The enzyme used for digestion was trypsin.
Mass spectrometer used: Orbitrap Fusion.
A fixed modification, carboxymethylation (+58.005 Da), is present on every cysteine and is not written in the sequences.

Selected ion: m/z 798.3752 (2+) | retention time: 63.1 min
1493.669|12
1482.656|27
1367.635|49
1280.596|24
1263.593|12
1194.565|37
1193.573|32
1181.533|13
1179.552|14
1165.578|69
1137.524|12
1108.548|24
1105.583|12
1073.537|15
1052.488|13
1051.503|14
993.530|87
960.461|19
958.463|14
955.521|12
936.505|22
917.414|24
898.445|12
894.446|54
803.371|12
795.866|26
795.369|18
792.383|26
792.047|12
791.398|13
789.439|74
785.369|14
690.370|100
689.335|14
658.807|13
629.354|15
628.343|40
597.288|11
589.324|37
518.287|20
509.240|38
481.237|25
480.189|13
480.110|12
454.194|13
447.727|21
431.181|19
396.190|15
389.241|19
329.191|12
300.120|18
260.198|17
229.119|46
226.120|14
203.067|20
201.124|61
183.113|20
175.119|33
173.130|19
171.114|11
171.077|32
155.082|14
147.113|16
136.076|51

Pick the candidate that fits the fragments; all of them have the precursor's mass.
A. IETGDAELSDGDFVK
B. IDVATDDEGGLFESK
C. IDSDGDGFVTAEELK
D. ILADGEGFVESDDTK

C; IDSDGDGFVTAEELK. Tally of matched b and y ions: 2 for A, 4 for B, 16 for C and 2 for D.

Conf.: confident, 99%
Interpreted peaks: {"y1": 147.113, "y2": 260.198, "y3": 389.241, "y4": 518.287, "y5": 589.324, "y6": 690.370, "y7": 789.439, "y8": 936.505, "y9": 993.530, "y10": 1108.548, "y11": 1165.578, "y12": 1280.596, "y13": 1367.635, "y14": 1482.656, "b2": 229.119, "b4": 431.181, "y12-NH3": 1263.593, "a2": 201.124, "internal DS": 203.067}